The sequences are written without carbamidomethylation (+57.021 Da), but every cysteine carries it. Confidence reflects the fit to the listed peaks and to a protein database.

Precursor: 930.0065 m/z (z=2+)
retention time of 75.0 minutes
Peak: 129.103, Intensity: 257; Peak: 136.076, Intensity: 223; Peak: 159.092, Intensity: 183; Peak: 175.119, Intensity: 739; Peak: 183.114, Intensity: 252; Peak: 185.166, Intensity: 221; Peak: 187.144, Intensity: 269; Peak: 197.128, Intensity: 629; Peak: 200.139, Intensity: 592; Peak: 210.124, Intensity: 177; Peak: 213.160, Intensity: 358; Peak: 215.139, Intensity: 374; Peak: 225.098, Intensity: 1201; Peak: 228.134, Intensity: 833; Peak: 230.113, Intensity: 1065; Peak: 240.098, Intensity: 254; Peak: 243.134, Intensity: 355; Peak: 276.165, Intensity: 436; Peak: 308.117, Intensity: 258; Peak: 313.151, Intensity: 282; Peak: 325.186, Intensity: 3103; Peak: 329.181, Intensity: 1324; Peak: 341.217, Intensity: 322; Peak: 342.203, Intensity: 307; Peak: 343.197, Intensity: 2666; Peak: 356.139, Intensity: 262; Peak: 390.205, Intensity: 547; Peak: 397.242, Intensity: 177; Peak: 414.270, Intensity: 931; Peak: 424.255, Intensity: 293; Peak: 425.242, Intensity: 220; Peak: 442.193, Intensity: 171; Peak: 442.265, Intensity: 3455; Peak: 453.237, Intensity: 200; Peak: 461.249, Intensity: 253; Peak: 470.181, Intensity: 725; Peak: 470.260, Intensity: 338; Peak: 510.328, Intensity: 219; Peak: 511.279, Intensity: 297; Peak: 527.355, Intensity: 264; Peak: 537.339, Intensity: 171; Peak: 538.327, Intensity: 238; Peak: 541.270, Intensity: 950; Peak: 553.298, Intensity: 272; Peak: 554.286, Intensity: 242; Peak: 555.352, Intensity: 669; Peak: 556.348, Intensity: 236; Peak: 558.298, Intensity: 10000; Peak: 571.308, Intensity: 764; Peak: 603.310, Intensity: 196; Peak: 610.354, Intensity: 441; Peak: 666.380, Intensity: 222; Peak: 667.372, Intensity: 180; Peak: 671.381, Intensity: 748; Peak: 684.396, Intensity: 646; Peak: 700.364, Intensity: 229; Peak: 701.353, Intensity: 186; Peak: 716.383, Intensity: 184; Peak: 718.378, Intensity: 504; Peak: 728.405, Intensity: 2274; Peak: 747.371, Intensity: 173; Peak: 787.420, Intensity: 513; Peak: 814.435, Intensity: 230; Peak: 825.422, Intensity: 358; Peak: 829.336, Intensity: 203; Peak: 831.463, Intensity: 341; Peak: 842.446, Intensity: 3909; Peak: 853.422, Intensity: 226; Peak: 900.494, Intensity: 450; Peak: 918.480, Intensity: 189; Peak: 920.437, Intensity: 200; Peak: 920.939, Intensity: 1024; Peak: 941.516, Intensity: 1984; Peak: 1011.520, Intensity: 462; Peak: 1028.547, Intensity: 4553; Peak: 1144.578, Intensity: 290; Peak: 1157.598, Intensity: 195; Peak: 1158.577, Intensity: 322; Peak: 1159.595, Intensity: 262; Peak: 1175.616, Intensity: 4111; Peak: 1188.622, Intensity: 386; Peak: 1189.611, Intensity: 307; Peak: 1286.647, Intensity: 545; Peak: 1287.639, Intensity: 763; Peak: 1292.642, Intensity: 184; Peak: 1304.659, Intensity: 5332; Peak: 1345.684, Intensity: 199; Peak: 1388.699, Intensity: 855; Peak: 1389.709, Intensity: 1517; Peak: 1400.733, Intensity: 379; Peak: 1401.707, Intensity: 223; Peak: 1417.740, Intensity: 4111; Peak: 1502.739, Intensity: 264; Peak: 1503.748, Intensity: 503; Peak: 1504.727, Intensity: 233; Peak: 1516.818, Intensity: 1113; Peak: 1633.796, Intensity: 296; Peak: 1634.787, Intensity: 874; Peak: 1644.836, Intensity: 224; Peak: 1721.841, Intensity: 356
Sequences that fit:
1) ITQVIEFSVNGLPANTR (0.99)
Mods: none; Calculated mass: 1857.9949 Da; Error: +1.9 ppm; Bond coverage: 15 of 16; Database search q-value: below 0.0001; Species: Nasonia vitripennis; Measured neutral mass: 1857.998 Da
Fragment assignments: 558.30: y5, 1304.66: y12, 1028.55: y10, 1175.62: y11, 1417.74: y13, 842.45: y8, 442.27: b4, 325.19: b3-18, 343.20: b3, 728.41: y7, 941.52: y9, 329.18: TQV internal, 1516.82: y14, 230.11: TQ internal, 541.27: y5-17, 414.27: a4, 228.13: QV internal, 1287.64: y12-17, 671.38: y6, 175.12: y1, 555.35: b5, 684.40: b6, 197.13: b2-18, 200.14: QV-28 internal, 390.21: y3, 1286.65: y12-18, 1011.52: y10-17, 276.17: y2, 1188.62: b11, 215.14: b2, 213.16: VI internal, 825.42: y8-17, 243.13: IE internal, 831.46: b7, 470.26: QVIE internal, 341.22: QVI internal, 342.20: VIE internal, 424.26: b4-18, 187.14: a2, 527.36: a5, 461.25: y4, 538.33: b5-17, 814.44: b7-17, 700.36: y13-18^2, 666.38: b6-18, 185.17: VI-28 internal, 425.24: b4-17, 1157.60: y11-18, 667.37: b6-17, 537.34: b5-18

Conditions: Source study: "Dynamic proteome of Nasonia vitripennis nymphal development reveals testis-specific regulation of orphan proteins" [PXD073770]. The sample analysed here came from Nasonia vitripennis. The digestion used trypsin. Acquisition instrument: Q Exactive HF.